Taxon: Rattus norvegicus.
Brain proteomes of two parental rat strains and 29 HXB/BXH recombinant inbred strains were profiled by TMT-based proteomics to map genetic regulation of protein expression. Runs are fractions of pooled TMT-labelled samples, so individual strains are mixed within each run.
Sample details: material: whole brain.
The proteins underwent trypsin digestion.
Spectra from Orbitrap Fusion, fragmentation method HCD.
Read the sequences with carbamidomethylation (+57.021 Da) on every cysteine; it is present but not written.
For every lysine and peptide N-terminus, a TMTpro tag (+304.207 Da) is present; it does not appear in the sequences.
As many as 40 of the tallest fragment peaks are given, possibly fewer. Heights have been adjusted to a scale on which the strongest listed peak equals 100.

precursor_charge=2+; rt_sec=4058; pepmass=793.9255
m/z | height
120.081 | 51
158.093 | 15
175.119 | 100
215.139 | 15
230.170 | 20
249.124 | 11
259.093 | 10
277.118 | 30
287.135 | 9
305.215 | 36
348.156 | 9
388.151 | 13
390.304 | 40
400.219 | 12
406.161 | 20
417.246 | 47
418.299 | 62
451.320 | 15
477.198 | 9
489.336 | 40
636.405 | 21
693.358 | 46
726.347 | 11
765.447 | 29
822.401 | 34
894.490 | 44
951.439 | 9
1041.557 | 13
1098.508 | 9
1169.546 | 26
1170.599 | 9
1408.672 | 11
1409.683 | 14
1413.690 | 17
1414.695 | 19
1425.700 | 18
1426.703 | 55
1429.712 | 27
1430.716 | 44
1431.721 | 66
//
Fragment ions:
120.081  imm(F)
158.093  y1-NH3
175.119  y1
249.124  FE-CO internal
259.093  EE internal
277.118  FE internal
287.135  y2-NH3
305.215  whole tag
348.156  AFE internal
388.151  FEE-H2O internal
390.304  a1
400.219  y3-NH3
406.161  FEE internal
417.246  y3
418.299  b1
477.198  AFEE internal
489.336  b2
636.405  b3
693.358  y5
765.447  b4
822.401  y6
894.490  b5
951.439  y7
1041.557  b6
1098.508  y8
1169.546  y9
1170.599  b7
Candidate peptides: {"LAFEEFELER": "99%"}
Precursor mass error: +3.3 ppm | Cleavages seen: 8 of 9 | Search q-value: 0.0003 | Protein: Multiple domain complement regulator 1 (Csmd1, Q45NC2) | Taxon: Rattus norvegicus | Observed mass: 1585.836 Da | Order not shown by the fragments: L8-E9